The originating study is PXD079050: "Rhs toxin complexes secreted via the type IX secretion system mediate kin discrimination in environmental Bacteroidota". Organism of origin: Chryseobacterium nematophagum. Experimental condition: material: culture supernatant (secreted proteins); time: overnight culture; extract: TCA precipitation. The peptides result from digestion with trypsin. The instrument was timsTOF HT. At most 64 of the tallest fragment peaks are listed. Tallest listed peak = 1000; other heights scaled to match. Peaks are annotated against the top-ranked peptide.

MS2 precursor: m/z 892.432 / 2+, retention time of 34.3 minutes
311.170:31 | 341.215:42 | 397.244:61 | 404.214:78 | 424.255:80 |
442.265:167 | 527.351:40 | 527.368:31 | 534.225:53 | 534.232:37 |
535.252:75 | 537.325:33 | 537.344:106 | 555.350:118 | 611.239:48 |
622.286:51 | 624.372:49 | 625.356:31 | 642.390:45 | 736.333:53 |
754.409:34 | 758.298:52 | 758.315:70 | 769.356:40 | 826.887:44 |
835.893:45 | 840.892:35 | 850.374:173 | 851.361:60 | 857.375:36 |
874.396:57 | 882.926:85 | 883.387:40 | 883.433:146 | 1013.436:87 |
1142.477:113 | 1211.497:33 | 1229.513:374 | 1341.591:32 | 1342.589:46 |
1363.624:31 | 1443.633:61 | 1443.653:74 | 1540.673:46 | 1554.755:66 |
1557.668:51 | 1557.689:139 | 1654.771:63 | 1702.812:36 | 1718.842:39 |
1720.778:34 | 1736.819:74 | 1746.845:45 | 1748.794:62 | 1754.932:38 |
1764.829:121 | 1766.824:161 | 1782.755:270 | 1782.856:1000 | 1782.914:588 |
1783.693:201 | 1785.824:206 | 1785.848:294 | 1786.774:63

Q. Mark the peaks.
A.
ion	m/z
b3	341.215
y3	404.214
b4-18	424.255
b4	442.265
y4	535.252
b5-18	537.344
b5	555.350
y5	622.286
b6-18	624.372
b6-17	625.356
b6	642.390
y6	736.333
b7-17	754.409
y14-18(2+)	826.887
y14(2+)	835.893
y7	850.374
p-18(2+)	883.433
y8	1013.436
y9	1142.477
y10-18	1211.497
y10	1229.513
y11	1342.589
b12-17	1363.624
y12	1443.633
y13-17	1540.673
y13	1557.689

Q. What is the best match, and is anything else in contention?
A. ILNTLSEYNNSMEQK, very high, 99%